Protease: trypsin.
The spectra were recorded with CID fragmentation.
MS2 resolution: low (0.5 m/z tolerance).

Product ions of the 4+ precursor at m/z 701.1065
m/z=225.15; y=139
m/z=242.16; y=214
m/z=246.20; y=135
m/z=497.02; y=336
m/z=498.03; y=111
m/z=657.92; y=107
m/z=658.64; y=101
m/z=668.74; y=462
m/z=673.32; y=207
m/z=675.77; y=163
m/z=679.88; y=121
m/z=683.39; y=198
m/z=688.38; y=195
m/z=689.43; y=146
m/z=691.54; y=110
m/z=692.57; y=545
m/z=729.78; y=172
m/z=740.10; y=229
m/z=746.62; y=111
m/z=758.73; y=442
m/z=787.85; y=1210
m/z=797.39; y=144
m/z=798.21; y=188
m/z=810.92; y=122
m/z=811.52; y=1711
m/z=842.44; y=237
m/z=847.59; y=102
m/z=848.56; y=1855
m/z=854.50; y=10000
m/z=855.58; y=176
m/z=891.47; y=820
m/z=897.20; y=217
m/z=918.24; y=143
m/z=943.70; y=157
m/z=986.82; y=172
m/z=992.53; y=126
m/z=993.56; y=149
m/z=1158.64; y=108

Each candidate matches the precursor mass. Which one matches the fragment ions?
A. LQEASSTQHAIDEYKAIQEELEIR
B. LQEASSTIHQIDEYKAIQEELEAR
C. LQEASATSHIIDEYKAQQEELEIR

LQEASSTIHQIDEYKAIQEELEAR, labeled B. Counting the matched b and y ions gives 8 for A, 15 for B and 7 for C.

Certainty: confident, 99%
Peak labels: y22-NH3+++ or y22-H2O+++ (848.56) | y21+++ (811.52) | y20+++ (787.85) | y19+++ (758.73) | y12++ (740.10) | y23+++ (897.20) | b2 (242.16)